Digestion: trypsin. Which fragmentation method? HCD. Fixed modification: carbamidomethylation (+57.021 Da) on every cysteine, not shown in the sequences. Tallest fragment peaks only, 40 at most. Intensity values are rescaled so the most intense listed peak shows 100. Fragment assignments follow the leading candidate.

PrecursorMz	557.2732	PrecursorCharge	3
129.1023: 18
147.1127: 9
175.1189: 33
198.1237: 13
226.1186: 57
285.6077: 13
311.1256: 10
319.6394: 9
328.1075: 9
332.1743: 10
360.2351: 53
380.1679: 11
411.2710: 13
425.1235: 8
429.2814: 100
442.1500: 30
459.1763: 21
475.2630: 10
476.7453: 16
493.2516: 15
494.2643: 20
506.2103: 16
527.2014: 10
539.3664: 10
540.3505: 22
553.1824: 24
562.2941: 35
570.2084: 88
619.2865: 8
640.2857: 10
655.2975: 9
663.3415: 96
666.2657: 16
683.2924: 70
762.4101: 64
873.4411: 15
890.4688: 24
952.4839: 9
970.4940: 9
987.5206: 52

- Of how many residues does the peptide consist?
  Length: 14 residues.

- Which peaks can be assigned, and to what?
  175.12 y_1
198.12 int. PQ-CO
226.12 int. PQ
285.61 b_4²⁺
328.11 b_2
332.17 y_6²⁺
360.24 y_3
380.17 int. HNQ
425.12 b_3-NH3
442.15 b_3
475.26 y_4
493.25 int. HNQI
494.26 y_9²⁺
506.21 b_4-CH4SO
553.18 b_4-NH3
562.29 y_5
570.21 b_4
655.30 a_5
663.34 y_6
666.27 b_5-NH3
683.29 b_5
762.41 y_7
873.44 y_8-NH3
890.47 y_8
970.49 y_9-NH3
987.52 y_9

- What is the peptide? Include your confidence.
  (carb)-M(ox)HNQIPQVTSDGKR [secure, 99%]